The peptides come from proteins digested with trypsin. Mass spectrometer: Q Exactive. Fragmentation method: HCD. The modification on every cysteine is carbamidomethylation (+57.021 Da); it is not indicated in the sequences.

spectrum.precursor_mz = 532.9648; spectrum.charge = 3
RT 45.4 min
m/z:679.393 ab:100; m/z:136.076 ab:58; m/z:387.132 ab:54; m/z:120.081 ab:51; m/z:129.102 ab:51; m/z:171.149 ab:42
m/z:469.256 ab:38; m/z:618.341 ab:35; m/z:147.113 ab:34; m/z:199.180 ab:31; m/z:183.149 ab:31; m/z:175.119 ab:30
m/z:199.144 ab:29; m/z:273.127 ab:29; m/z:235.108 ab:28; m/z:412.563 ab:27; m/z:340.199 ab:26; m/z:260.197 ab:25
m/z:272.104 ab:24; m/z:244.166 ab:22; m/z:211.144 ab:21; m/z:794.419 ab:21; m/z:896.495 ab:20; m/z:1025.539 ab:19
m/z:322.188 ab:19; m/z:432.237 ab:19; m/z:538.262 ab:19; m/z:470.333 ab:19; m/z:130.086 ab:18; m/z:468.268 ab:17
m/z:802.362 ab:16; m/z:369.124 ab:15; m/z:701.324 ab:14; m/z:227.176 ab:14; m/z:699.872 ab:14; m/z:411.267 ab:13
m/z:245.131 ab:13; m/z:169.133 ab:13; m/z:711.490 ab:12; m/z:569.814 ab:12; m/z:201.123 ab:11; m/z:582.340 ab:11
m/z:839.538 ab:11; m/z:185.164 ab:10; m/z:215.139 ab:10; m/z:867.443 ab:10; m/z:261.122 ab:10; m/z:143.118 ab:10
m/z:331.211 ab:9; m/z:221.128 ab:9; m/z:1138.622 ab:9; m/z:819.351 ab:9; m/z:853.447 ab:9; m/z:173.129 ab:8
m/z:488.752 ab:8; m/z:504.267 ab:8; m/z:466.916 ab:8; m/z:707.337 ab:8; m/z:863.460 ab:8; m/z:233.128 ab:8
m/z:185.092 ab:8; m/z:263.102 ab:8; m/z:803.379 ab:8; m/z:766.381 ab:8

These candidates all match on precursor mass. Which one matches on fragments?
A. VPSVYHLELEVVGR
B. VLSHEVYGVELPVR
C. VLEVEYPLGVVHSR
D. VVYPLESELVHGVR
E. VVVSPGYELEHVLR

Selected: D, VVYPLESELVHGVR. Matched ions (b and y): 2 for A, 1 for B, 1 for C, 10 for D and 3 for E.

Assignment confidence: 0.99
Peak labels:
ion	m/z
y_1	175.119
y_3	331.211
y_4	468.268
y_8	896.495
y_9	1025.539
y_10	1138.622
y_10++	569.814
y_11++	618.341
y_11+++	412.563
y_12++	699.872
y_12+++	466.916
b_2	199.144
y_9-H2O++	504.267
a_2	171.149
imm. Y	136.076